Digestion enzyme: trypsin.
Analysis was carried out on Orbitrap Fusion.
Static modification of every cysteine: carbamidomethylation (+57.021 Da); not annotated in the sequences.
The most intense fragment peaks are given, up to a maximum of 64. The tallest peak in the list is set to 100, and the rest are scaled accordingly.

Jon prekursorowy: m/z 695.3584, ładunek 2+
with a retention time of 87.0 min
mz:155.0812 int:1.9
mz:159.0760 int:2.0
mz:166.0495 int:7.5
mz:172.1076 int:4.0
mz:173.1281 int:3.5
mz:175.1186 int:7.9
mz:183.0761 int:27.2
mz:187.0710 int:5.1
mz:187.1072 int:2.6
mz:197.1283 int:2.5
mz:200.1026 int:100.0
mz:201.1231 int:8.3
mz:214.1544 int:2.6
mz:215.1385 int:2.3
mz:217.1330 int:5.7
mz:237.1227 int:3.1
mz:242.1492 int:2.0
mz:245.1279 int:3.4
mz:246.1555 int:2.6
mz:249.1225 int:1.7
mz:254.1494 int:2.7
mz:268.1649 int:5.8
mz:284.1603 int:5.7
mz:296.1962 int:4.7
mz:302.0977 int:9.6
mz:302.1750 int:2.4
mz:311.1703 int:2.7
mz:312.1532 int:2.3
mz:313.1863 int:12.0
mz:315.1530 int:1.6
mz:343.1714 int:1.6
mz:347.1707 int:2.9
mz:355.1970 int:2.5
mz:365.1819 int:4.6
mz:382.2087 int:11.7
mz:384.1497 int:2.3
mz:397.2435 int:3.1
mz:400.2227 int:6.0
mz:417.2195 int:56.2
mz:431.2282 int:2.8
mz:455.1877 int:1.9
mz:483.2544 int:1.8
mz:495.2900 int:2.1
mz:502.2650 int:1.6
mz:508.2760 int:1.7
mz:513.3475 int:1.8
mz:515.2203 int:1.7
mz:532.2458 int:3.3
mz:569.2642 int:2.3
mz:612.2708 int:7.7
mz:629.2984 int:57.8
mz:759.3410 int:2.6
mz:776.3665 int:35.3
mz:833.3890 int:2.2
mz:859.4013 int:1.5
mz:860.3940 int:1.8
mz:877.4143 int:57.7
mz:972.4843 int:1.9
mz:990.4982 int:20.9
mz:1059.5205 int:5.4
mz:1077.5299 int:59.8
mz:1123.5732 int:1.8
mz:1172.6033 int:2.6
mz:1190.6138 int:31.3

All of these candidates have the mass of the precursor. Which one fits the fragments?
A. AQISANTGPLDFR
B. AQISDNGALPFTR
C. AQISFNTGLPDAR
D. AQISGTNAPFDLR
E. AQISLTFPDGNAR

E, peptide AQISLTFPDGNAR. Matched b and y ions by option: 7 for A, 8 for B, 8 for C, 7 for D and 14 for E.

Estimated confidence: very strong
Ions assigned:
b2	200.1026
y10	1077.5299
y6	629.2984
y8	877.4143
y4	417.2195
y7	776.3665
y11	1190.6138
b2-NH3	183.0761
y9	990.4982
b3	313.1863
b4-H2O	382.2087
internal IS	201.1231
y1	175.1186
y6-NH3	612.2708
b4	400.2227
internal FP-CO	217.1330
y10-H2O	1059.5205
a2	172.1076
internal IS-CO	173.1281
internal FP	245.1279
y5	532.2458
y2	246.1555
y11-H2O	1172.6033
internal QI-CO	214.1544
y7-NH3	759.3410
internal LT-H2O	197.1283
internal LT	215.1385
internal PDGN	384.1497
b5-H2O	495.2900
internal QI	242.1492
internal PDGNA	455.1877
y9-H2O	972.4843
y8-NH3	860.3940
y5-NH3	515.2203
internal TF	249.1225
y6 2+	315.1530
y3-NH3	343.1714
y8-H2O	859.4013